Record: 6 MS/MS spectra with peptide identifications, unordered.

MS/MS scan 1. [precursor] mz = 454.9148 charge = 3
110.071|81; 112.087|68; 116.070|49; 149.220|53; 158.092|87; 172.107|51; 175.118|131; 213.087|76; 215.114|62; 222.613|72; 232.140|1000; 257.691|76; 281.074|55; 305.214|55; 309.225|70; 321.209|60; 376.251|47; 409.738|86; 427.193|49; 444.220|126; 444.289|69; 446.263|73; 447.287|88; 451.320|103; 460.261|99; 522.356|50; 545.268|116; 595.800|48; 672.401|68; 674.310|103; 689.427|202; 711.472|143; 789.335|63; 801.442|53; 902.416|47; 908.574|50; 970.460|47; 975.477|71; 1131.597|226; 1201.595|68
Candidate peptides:
  [TMTpro]-RLDETPDGR [high, 99%]
Annotated peaks: 112.087 (R-NH3 immonium); 158.092 (y1-NH3+); 175.118 (y1+); 213.087 (internal-PD); 215.114 (y2-NH3+); 222.613 (y4++); 232.140 (y2+); 305.214 (intact tag); 409.738 (b4++); 427.193 (y4-NH3+); 444.220 (y4+); 460.261 (b5++); 545.268 (y5+); 672.401 (b3-NH3+); 674.310 (y6+); 689.427 (b3+); 789.335 (y7+); 801.442 (b4-NH3+); 902.416 (y8+); 1131.597 (b7+)

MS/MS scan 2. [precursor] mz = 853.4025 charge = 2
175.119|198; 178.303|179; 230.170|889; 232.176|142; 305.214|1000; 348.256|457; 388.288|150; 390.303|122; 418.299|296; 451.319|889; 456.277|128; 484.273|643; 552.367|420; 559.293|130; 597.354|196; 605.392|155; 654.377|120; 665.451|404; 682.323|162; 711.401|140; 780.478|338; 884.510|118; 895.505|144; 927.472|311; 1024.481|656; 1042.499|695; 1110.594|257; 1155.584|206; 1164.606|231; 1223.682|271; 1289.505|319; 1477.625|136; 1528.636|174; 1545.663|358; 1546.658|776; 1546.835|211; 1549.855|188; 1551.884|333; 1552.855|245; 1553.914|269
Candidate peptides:
  [+304.2071]-LC[+45.9877]DSYNTAQAGGR [fairly high, 90%]
Annotated peaks: 175.119 (y1+); 305.214 (intact tag); 390.303 (a1+); 418.299 (b1+); 559.293 (y6+); 682.323 (b3+); 1024.481 (y10+)

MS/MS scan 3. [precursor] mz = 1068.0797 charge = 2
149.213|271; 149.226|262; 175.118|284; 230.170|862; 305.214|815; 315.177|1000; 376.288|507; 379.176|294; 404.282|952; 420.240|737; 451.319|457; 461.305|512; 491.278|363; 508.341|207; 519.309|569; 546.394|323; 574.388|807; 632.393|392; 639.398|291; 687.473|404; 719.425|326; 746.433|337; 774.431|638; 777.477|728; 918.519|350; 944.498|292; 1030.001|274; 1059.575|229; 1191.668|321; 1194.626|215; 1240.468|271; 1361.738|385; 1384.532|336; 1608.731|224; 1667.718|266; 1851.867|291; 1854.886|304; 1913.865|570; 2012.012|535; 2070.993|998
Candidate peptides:
  [TMTpro]-DVISAQFENSTTSK[TMTpro] [high, 99%]
Annotated peaks: 305.214 (intact tag); 420.240 (b1+); 451.319 (y1+); 519.309 (b2+); 632.393 (b3+); 639.398 (y3+); 719.425 (b4+); 918.519 (b6+); 1194.626 (b8+)

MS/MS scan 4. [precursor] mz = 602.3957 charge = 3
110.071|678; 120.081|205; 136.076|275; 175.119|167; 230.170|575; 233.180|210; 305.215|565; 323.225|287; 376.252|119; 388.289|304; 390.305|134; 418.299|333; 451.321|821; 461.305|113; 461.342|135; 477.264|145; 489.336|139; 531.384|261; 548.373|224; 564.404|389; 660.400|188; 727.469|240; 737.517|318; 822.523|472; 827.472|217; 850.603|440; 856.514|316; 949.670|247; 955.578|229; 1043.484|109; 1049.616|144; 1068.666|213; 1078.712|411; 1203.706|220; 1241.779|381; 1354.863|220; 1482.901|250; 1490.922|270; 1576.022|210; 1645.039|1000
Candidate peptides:
  [TMTpro]-K[TMTpro]LVEYLK[TMTpro] [high, 99%]
Annotated peaks: 136.076 (Y immonium); 305.215 (intact tag); 451.321 (y1+); 564.404 (y2+); 727.469 (y3+); 737.517 (b1+); 850.603 (b2+); 856.514 (y4+); 949.670 (b3+); 955.578 (y5+); 1068.666 (y6+); 1078.712 (b4+); 1241.779 (b5+); 1354.863 (b6+)

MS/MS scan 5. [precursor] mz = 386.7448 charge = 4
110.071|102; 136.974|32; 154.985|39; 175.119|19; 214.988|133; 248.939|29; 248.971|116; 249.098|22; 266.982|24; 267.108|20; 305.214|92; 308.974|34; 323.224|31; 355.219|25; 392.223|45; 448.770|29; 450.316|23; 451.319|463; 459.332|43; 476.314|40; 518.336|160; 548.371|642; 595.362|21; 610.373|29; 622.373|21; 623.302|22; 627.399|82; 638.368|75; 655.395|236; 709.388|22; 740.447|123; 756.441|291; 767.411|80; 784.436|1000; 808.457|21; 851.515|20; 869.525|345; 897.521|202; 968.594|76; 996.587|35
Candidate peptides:
  [TMTpro]-GRHEIVPK[TMTpro] [high, 99%]
Annotated peaks: 110.071 (H immonium); 249.098 (internal-HE-H2O); 267.108 (internal-HE); 305.214 (intact tag); 451.319 (y1+); 518.336 (b2+); 548.371 (y2+); 627.399 (a3+); 638.368 (b3-NH3+); 655.395 (b3+); 756.441 (a4+); 767.411 (b4-NH3+); 784.436 (b4+); 869.525 (a5+); 897.521 (b5+); 968.594 (a6+); 996.587 (b6+)

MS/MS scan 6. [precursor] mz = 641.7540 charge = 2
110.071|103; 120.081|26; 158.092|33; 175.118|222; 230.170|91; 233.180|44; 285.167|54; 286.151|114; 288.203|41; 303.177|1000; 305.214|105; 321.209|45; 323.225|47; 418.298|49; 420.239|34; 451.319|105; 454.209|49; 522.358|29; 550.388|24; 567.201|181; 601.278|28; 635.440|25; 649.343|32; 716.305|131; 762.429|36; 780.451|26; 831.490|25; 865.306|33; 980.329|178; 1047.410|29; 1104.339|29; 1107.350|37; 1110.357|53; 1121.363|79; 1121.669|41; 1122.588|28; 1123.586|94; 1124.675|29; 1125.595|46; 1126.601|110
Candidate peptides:
  [+304.2071]-C[+45.9877]FDC[+45.9877]DQR [fairly high, 90%]
Annotated peaks: 120.081 (F immonium); 158.092 (y1-NH3+); 175.118 (y1+); 285.167 (y2-H2O+); 286.151 (y2-NH3+); 303.177 (y2+); 305.214 (intact tag); 454.209 (b1+); 567.201 (y4+); 601.278 (b2+); 716.305 (b3+); 865.306 (b4+); 980.329 (b5+)

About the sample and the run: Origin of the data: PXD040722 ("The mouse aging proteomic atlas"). The sample originates from Mus musculus. Tissue pulverised in liquid nitrogen; whole-tissue lysate in Laemmli buffer or low-soluble fraction after SDS/water washes; S-Trap trypsin digestion, TMT16plex labelling, high-pH RP fractionation; nano-LC C18 on Orbitrap Fusion Lumos, positive DDA. enzyme=trypsin. The data come from Orbitrap Fusion Lumos.